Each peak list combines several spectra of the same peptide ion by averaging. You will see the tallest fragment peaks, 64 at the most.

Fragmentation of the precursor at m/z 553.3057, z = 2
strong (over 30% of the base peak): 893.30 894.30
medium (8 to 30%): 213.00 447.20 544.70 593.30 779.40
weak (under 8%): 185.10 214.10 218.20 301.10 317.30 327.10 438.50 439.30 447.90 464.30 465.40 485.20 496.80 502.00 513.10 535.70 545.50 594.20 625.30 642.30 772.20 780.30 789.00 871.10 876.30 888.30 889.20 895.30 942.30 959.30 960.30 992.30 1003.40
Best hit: LVNWEFVAK
Match probability: 0.99
Close rivals: nothing close
Mods: none
Elemental formula: C54H80N12O13
Intensity explained: 81%
Cleavages seen: 8 of 8
Matched peaks: 185.10 a2 | 213.00 b2 | 218.20 y2 | 317.30 y3 | 327.10 b3 | 447.20 y7++ or y4-NH3 | 464.30 y4 | 465.40 y4 M+1 | 485.20 a4 | 513.10 b4 | 593.30 y5 | 594.20 y5 M+1 | 642.30 b5 | 779.40 y6 | 780.30 y6 M+1 | 888.30 b7 | 889.20 b7 M+1 | 893.30 y7 | 894.30 y7 M+1 | 959.30 b8 | 960.30 b8 M+1 | 992.30 y8

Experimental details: Sample from Escherichia coli. Fragmentation = CID. The fragment scans are low resolution (about ±0.5 m/z).